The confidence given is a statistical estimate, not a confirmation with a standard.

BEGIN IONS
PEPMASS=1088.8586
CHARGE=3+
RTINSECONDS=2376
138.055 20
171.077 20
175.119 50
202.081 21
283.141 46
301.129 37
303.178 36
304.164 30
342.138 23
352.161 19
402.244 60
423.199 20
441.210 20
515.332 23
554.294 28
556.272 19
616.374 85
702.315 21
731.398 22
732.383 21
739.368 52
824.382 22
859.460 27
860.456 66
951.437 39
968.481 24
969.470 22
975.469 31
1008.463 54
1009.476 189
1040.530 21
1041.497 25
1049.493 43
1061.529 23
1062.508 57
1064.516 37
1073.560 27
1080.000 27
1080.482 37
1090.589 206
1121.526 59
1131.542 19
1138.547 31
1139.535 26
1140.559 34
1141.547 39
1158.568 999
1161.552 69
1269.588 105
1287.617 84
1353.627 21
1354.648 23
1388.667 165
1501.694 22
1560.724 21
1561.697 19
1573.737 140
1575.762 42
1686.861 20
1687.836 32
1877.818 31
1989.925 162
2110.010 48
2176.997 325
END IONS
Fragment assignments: 175.119 is y1; 303.178 is y2; 402.244 is y3; 515.332 is y4; 616.374 is y5; 731.398 is y6; 859.460 is y7; 1061.529 is y9; 1158.568 is y10; 1287.617 is y11; 1388.667 is y12; 1573.737 is y14; 1686.861 is y15; 824.382 is b8; 1138.547 is b12; 1140.559 is y10-H2O; 1141.547 is y10-NH3; 1269.588 is y11-H2O; 2110.010 is y20-NH3; 556.272 is b6-H2O; 1049.493 is b11-H2O; 1121.526 is b12-NH3; 1560.724 is b17-H2O; 1561.697 is b17-NH3; 202.081 is int(SN); 283.141 is int(PAN); 441.210 is int(PANSA); 554.294 is int(PANSAL)
Hits:
1. ISNSATYSGSVAPANSALGQTQ(+0.98)PSDQDTLVQR - 90%
Modified residues: deamidation on Q22
Calculated monoisotopic mass: 3263.5542 Da
Bond coverage: 15 of 31
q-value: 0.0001
From protein: PDZ and LIM domain protein 5 (PDLIM5, Q96HC4)
Organism: Homo sapiens
Order not fixed by the main ion series: I1-S8, G9-A12, P13-A17, G19-Q20, S24-D25

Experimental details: Sample source (organism): Homo sapiens. Conditions of this sample: material: laser-microdissected glomeruli (FFPE kidney biopsy). Protease used: trypsin.